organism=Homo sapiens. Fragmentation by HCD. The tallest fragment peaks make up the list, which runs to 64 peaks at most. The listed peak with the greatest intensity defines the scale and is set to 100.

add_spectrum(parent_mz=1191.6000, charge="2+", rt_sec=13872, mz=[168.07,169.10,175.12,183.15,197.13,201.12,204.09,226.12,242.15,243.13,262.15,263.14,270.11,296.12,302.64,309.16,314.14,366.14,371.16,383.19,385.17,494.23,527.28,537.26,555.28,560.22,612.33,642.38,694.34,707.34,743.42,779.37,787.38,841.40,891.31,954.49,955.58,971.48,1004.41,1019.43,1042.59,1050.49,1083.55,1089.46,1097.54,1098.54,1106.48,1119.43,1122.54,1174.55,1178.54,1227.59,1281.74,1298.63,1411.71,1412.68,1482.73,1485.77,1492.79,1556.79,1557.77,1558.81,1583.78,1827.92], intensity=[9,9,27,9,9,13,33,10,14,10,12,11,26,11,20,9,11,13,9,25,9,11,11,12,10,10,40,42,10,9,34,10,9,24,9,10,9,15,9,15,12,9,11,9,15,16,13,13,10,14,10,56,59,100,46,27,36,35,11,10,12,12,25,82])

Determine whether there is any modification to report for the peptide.
None.

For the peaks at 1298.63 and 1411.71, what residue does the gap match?
Observed difference: 113.08. Matching residue: leucine or isoleucine (L/I). Residue mass: 113.08.

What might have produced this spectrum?
ALGPDTPFTAIAGSEIFSLEMSK
Estimated probability: 99%

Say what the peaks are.
494.23 y4, 694.34 y6, 841.40 y7, 954.49 y8, 1083.55 y9, 1227.59 y11, 1298.63 y12, 1411.71 y13, 1482.73 y14, 1583.78 y15, 1827.92 y17, 242.15 b3, 555.28 b6, 971.48 b10, 537.26 b6-H2O, 270.11 internal GPD, 296.12 internal PDT-H2O, 314.14 internal PDT, 371.16 internal GPDT, 383.19 internal LGPD

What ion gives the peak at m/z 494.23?
m/z 494.23 represents y4, namely the last 4 residues (EMSK), charge 1+.

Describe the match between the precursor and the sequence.
The error is +1.3 ppm, given a calculated m/z of 1191.5985.

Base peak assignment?
You are looking at y12 at m/z 1298.63, which corresponds to the last 12 residues (AGSEIFSLEMSK), charge 1+.

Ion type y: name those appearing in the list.
y4, y6, y7, y8, y9, y11, y12, y13, y14, y15 and y17.